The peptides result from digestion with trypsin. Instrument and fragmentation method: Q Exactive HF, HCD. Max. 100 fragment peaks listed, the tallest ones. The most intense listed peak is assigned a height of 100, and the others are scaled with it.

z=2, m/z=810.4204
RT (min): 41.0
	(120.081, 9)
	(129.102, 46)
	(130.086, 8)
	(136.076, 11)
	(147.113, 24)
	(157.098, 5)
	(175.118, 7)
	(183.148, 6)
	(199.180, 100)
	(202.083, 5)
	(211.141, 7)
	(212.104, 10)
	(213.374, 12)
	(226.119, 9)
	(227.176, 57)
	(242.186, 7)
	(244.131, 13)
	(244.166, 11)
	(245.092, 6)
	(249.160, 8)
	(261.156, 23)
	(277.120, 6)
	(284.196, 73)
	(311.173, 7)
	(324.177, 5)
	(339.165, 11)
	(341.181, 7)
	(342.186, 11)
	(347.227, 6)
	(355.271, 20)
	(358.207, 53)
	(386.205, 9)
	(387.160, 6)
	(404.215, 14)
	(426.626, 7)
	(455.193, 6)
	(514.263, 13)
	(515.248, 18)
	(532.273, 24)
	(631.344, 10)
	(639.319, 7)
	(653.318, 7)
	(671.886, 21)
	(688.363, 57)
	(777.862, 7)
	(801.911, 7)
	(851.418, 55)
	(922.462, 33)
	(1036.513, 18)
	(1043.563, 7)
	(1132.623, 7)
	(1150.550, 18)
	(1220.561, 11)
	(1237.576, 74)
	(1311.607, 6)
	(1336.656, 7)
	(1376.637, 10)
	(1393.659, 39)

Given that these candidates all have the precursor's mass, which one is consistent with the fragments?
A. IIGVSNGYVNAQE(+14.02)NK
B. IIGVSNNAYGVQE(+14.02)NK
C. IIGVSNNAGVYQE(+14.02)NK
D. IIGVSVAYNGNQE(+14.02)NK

Chosen: B (IIGVSNNAYGVQE(+14.02)NK).

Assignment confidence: very likely
Annotation:
y1-18 129.102
y1-17 130.086
Y immonium 136.076
y1 147.113
int(GV) 157.098
a2 199.180
int(SN) 202.083
b2 227.176
y2-17 244.131
y2 261.156
b3 284.196
y3-18 386.205
int(SNNA) 387.160
y3 404.215
y4-18 514.263
y4-17 515.248
y4 532.273
y5 631.344
y6 688.363
parent-17^2 801.911
y7 851.418
y8 922.462
y9 1036.513
y10 1150.550
y11-17 1220.561
y11 1237.576
y12 1336.656
y13-17 1376.637
y13 1393.659